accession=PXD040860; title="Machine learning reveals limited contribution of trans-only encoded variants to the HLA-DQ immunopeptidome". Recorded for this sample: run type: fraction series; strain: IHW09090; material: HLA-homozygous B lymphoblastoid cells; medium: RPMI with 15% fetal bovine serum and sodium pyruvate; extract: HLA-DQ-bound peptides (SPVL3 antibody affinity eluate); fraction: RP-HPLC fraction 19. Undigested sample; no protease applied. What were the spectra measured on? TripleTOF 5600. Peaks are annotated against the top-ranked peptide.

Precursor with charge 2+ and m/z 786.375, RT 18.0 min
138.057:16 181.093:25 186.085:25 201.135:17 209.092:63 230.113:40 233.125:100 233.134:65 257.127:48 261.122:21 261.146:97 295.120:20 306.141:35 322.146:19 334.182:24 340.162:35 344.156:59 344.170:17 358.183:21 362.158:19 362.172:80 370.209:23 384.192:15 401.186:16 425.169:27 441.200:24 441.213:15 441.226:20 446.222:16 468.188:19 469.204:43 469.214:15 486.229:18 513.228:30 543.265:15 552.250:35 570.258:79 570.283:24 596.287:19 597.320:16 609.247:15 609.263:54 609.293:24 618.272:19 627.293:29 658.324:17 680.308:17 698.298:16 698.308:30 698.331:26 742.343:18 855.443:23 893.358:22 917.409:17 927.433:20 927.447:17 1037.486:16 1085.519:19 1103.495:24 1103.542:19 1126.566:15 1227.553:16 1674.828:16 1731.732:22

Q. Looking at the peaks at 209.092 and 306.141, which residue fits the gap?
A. That is a gap of 97.049, so it matches proline (P) (residue mass 97.053).

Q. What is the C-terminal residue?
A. Glutamate (E)

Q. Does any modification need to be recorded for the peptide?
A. Yes, cyclisation to pyroglutamate on the N-terminus.

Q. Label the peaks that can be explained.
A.
b2	209.092
internal TGA	230.113
y2	261.146
b3	306.141
internal PYT	362.172
internal AGQI	370.209
a4	441.213
y4	446.222
b4	469.204
b5-H2O	552.250
b5	570.258
b6-H2O	609.263
b7-H2O	680.308
b7	698.308
b9	927.433
y9-H2O	927.447
b10-H2O	1037.486
y11-H2O	1085.519
y11	1103.542

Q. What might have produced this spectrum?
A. [-17.0265]-QPPYTGAQTQAGQIE
Estimated probability: 99%

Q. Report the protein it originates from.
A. Protein TFG (TFG, Q92734), residues 226 to 240.

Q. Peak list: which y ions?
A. y2, y4 and y11.

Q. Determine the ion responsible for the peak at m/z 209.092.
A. The ion at m/z 209.092 is b2, corresponding to the first 2 residues (QP), charge 1+.